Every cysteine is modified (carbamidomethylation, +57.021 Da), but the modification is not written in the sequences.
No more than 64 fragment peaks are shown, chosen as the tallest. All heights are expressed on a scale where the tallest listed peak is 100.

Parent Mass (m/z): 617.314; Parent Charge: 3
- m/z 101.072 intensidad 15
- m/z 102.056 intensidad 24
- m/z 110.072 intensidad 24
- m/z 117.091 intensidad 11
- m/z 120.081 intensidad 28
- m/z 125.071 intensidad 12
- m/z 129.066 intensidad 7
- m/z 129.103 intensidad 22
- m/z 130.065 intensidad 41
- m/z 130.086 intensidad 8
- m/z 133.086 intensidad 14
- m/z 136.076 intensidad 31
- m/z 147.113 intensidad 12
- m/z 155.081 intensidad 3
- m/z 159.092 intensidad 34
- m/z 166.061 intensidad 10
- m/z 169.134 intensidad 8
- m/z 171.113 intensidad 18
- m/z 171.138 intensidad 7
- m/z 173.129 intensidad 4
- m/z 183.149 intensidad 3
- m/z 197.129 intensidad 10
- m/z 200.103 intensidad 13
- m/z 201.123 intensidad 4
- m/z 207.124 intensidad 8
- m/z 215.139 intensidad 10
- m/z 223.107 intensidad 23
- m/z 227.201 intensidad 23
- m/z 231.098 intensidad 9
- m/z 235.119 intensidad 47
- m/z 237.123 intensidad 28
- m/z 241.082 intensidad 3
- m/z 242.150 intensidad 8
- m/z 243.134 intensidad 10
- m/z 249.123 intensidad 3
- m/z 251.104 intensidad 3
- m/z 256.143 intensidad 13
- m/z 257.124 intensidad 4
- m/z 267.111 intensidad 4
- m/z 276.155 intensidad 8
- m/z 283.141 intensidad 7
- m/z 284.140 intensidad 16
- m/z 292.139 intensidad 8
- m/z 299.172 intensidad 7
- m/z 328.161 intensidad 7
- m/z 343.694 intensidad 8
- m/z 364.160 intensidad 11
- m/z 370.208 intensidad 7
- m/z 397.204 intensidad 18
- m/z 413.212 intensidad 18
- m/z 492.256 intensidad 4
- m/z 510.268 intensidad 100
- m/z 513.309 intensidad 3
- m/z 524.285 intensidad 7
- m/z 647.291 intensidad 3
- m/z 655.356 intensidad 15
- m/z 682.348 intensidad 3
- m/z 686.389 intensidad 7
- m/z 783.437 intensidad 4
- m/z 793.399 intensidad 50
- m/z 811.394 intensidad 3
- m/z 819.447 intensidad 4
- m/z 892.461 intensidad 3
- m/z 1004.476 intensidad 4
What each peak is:
y1 147.113
y2 276.155
y3 413.212
y4 510.268
y6 793.399
y6++ 397.204
y7 892.461
b2 171.113
b3 242.150
b4 370.208
y1-H2O 129.103
y1-NH3 130.086
y4-H2O 492.256
y8-NH3 1004.476
b6-H2O 524.285
int(GAQ) 257.124
int(GAQA) 328.161
int(PHE) 364.160
int(PWPHE) 647.291
immonium Q 101.072
immonium E 102.056
immonium H 110.072
immonium W 159.092
Best hit: LGAQATWTEVPWPHEK
Confidence: secure, 99%
Runners-up: none found
Modifications: none
Protein's organism: Canis lupus
Precursor neutral mass: 1848.920 Da

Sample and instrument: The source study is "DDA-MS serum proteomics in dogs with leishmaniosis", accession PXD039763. Source species: Canis lupus familiaris. The sample: material: serum; extract: SCX elution 100 mM NH4HCO3. Enzyme: trypsin. Data were collected on Q Exactive.